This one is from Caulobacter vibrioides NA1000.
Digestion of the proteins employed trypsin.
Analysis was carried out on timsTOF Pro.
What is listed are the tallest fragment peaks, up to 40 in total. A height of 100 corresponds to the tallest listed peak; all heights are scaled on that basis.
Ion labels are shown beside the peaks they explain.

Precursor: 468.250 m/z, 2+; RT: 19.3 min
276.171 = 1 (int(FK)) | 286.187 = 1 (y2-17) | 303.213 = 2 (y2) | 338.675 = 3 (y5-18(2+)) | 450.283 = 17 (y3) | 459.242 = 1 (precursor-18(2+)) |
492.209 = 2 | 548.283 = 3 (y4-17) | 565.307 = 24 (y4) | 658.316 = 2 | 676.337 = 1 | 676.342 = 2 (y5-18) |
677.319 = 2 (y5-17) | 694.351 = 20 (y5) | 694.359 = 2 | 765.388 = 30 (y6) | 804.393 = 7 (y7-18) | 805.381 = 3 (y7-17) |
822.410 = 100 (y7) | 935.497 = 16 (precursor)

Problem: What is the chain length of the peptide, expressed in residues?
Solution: Its length is 8 residues.

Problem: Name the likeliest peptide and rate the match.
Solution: IGAEDFKR - 0.99

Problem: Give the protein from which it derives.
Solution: TraB superfamily protein (CCNA_02312, A0A0H3CA42), residues 106 to 113.